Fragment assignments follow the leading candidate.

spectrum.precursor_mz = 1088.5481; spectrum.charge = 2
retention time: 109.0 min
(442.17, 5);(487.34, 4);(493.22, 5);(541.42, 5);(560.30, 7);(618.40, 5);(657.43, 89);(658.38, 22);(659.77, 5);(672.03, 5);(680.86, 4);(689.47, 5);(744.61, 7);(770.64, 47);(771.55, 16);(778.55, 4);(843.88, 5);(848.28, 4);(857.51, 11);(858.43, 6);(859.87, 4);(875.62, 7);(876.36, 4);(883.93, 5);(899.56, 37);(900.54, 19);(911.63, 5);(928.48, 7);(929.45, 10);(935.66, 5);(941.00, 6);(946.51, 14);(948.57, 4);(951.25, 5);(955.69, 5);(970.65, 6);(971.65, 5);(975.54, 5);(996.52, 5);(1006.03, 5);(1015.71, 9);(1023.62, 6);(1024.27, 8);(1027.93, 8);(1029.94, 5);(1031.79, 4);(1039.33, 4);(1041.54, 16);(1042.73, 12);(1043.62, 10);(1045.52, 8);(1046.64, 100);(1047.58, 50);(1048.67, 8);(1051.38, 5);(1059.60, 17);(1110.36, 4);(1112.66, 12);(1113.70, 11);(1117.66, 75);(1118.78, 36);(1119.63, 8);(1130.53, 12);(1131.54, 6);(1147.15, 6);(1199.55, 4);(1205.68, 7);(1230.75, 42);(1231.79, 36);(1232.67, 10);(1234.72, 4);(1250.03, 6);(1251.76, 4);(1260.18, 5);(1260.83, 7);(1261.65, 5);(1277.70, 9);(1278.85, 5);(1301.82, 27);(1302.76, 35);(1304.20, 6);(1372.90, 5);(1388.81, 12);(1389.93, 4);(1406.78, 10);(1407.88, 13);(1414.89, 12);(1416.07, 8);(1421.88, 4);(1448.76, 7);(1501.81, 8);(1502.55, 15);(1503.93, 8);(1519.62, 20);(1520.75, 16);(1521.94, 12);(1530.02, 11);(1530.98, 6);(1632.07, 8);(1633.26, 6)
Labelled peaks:
* 560.30 = y5
* 657.43 = y6 +P
* 770.64 = y7 +L
* 899.56 = y8 +E
* 1046.64 = y9 +F
* 1117.66 = y10 +A
* 1230.75 = y11 +L
* 1301.82 = y12 +A
* 1414.89 = y13 +L
* 1530.02 = y14 +D
* 946.51 = b10
* 1059.60 = b11 +L
* 1130.53 = b12 +A
* 1277.70 = b13 +F
* 1406.78 = b14 +E
* 857.51 = b9-H2O
* 928.48 = b10-H2O
* 929.45 = b10-NH3
* 1041.54 = b11-H2O
* 1112.66 = b12-H2O
* 1501.81 = b15-H2O
* 658.38 = y6 isotope
* 771.55 = y7 isotope
* 900.54 = y8 isotope
* 1042.73 = b11-H2O isotope
* 1047.58 = y9 isotope
* 1118.78 = y10 isotope
* 1131.54 = b12 isotope
* 1231.79 = y11 isotope
* 1278.85 = b13 isotope
* 1416.07 = y13 isotope
* 1530.98 = y14 isotope
Best candidate: AADSSNTDLALAFELPGGWLK
Chance of being right: 0.99
PTMs: none | Elemental formula: C98H150N24O32 | Precursor mass error: -1.4 ppm | Share of listed intensity explained: 62% | Backbone bonds with an ion: 10 of 20 | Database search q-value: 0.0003 | Measured neutral mass: 2175.082 Da | Order not shown by the fragments: A1-T7, G17-K21

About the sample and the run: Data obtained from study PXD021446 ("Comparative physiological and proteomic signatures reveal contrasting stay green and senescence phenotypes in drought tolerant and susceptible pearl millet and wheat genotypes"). The study's record names Triticum aestivum and [Pennisetum] glaucum subsp. monodii. The sample was digested using trypsin. Measured on LTQ Orbitrap Elite (CID). Fragment masses are of low resolution, good to about 0.5 m/z.